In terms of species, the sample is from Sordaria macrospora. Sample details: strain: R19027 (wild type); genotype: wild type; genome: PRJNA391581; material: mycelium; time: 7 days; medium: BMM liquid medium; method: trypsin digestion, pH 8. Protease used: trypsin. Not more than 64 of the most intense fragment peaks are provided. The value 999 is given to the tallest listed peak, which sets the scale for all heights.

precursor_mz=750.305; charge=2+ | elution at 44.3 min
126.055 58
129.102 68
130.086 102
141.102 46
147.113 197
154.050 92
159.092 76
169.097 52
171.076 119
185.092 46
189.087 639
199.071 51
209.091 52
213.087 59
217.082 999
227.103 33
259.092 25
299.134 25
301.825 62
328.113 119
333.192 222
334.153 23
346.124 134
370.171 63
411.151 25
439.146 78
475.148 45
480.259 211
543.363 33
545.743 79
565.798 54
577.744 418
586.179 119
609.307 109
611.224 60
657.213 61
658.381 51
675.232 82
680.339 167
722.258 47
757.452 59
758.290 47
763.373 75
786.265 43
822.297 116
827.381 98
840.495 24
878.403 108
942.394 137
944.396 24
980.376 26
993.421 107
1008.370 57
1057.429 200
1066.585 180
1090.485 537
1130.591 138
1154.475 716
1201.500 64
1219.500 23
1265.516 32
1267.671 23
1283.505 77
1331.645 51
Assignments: y1 +K (147.113), y2 +W (333.192), y3 +F (480.259), y4 +E (609.307), y5 +A (680.339), y6 +M[+15.9949] (827.381), y7 +D (942.394), y8 +D (1057.429), y9 +P (1154.475), y9^2 (577.744), y10 +E (1283.505), b2 +SE (217.082), b3 +E (346.124), y1-18 (129.102), y1-17 (130.086), y6-64 (763.373), y7-64 (878.403), y9-64 (1090.485), y9-64^2 (545.743), y10-18 (1265.516), b2-18 (199.071), b3-18 (328.113), a2 (189.087), int PD-28 (185.092), int EP-18 (209.091), int PD (213.087), int EP (227.103), int EE (259.092), int FW (334.153), int PDDM[+15.9949] (475.148), int PDDM[+15.9949]AE (675.232), W immonium (159.092)
Best hit: SEEPDDM[+15.9949]AEFWK [almost certain]
Modified residues: oxidation on M7; Molecular formula: C65H90N14O25S; Theoretical neutral mass: 1498.5922 Da; Intensity explained: 75%; Bond coverage: 10 of 11; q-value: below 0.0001; Source protein: Cytoskeleton assembly control protein SLA2 (SMACR_05400, A0A8S8ZMF4); Location: 300-311; Organism: Sordaria macrospora; Stretches of unproven order: S1-E2
Probably co-isolated: APSNPEM[+15.9949]VDLIAAR, 2+, precursor 750.38. Ions: b2 (169.097), b4 (370.171), y5 (543.363), y7 (757.452), y10 (1130.591)